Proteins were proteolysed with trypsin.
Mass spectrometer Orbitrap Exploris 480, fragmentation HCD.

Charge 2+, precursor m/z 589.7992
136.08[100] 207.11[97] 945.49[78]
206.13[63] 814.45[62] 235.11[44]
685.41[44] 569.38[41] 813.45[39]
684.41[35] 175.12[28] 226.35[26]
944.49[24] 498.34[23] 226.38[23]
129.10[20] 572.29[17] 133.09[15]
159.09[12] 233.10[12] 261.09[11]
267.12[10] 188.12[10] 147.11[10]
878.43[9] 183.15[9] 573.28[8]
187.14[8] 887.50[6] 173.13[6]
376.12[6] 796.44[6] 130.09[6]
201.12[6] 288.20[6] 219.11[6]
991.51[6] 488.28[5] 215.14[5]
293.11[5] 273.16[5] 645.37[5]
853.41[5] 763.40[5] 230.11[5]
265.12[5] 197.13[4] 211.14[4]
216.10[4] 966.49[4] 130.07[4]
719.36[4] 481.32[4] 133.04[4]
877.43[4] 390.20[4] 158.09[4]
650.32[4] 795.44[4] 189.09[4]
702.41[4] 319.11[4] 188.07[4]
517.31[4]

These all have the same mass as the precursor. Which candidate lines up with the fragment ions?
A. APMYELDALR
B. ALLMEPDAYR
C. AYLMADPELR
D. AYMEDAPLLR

Choose D, AYMEDAPLLR.

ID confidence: confident, 99%
What each peak is: imm(Y) = 136.08; y1-NH3 = 158.09; y1 = 175.12; int. PL-CO = 183.15; a2 = 207.11; int. PL = 211.14; int. ME-CO = 233.10; b2 = 235.11; int. ME = 261.09; y2 = 288.20; int. MED = 376.12; y4-NH3 = 481.32; y4 = 498.34; y5 = 569.38; y6 = 684.41; y7-H2O = 795.44; y7 = 813.45; y8 = 944.49